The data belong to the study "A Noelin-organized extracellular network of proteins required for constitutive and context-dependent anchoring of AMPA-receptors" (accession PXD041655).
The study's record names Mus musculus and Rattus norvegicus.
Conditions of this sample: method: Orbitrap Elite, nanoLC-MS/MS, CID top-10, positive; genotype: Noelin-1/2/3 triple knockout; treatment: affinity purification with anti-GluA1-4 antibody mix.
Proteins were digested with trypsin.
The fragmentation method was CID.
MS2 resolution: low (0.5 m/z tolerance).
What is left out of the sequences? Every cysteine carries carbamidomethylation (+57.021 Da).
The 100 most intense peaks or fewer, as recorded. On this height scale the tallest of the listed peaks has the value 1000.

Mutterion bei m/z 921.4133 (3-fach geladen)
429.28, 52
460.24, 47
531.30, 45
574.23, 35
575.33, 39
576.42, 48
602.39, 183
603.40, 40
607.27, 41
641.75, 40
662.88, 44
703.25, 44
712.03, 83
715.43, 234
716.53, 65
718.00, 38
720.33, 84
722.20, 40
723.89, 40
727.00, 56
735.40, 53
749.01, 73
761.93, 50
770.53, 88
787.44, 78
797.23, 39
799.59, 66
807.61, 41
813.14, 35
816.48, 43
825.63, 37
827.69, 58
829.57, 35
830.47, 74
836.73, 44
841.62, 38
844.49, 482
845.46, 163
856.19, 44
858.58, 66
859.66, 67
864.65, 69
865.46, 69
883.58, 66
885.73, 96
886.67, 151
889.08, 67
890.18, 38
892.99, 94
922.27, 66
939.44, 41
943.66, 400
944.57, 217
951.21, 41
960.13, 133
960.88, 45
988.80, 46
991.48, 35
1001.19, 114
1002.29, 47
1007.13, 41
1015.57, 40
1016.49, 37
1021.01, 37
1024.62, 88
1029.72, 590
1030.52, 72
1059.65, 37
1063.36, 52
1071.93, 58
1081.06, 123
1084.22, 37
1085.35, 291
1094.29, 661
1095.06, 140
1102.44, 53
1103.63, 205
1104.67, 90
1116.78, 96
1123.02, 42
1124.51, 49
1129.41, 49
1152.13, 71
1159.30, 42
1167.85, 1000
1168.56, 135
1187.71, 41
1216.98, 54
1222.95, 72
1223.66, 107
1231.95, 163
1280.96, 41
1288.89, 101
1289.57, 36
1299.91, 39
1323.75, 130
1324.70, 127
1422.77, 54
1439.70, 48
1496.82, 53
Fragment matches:
mz,ion
460.24,y4
531.30,y5
602.39,y6
715.43,y7
844.49,y8
943.66,y9
1103.63,y10
1323.75,y12
727.00,y13 2+
886.67,y15 2+
1001.19,y17 2+
1029.72,y18 2+
1094.29,y19 2+
1167.85,y20 2+
1231.95,y21 2+
1288.89,y22 2+
429.28,b4
576.42,b5
991.48,b9
1439.70,b12
720.33,b12 2+
830.47,b14 2+
960.13,b16 2+
1024.62,b17 2+
1081.06,b18 2+
1116.78,b19 2+
1152.13,b20 2+
603.40,y6 isotope
716.53,y7 isotope
845.46,y8 isotope
944.57,y9 isotope
1104.67,y10 isotope
ID: NAN[Deamidated]QFEGNDRYEGYCVELAAEIAK (prob. 0.35) or NANQ[Deamidated]FEGNDRYEGYCVELAAEIAK (prob. 0.25) or N[Deamidated]ANQFEGNDRYEGYCVELAAEIAK (prob. 0.15) or NANQFEGN[Deamidated]DRYEGYCVELAAEIAK (prob. 0.15)
The site of the modification is ambiguous.
Observed mass: 2761.218 Da